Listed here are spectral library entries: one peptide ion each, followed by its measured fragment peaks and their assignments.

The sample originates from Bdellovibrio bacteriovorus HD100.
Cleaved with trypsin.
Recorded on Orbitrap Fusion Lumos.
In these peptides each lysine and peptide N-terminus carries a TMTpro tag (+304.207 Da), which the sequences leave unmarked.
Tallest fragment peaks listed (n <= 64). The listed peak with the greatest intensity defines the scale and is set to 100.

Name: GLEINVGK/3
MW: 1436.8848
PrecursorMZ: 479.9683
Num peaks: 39
186.123 7 internal NV-CO
214.118 2 internal NV
226.821 6
228.134 6 internal IN
230.169 4
233.180 2
299.061 1
301.059 2
302.684 1
305.213 4 intact tag
309.200 3
336.224 3
357.067 2
362.235 11 b1
388.286 2
433.272 1
447.324 6 a2
451.319 17 y1
465.781 1
475.319 28 b2
507.337 3
508.340 85 y2
546.355 2
576.366 12 a3
603.358 5
604.361 100 b3
607.408 12 y3
617.392 2
671.442 2
689.450 4 a4
699.434 1 b4-H2O
704.424 5 y4-NH3
717.445 27 b4
721.452 5 y4
732.420 2
786.468 1
803.490 3 a5
814.466 1 b5-NH3
831.487 25 b5
Confidence in the match: secure

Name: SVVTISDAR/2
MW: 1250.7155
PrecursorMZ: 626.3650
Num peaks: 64
175.119 14 y1
221.084 4
225.042 7
226.822 11
229.129 6 y2-NH3
230.170 5
239.094 7
241.091 3
246.156 100 y2
299.061 7
301.059 2
305.213 4 intact tag
323.226 4
337.213 2
344.156 3 y3-NH3
346.218 2
355.069 8
359.028 2
361.181 2 y3
392.246 9 b1
417.196 1 internal TISD
431.188 3 y4-NH3
448.214 3 y4
463.320 3 a2
473.302 2 b2-H2O
491.314 14 b2
533.325 3
534.302 1
561.295 1 y5
562.388 2 a3
566.291 2
590.382 19 b3
604.349 3
617.358 7 prec-H2O²⁺
656.863 2
662.344 4 y6
673.351 1
673.418 6 b4-H2O
691.430 20 b4
738.395 2
761.414 6 y7
776.519 1 a5
786.502 4 b5-H2O
804.513 7 b5
824.922 1
858.943 5
859.433 4
860.486 6 y8
860.937 4
891.544 3 b6
947.515 4
979.454 1
988.552 3 b7-H2O
1006.572 33 b7
1073.567 9
1076.580 6
1090.585 39
1091.584 72
1094.594 79
1096.601 23
1119.581 2
1120.583 6
1122.589 6
1184.557 1
Confidence in the match: secure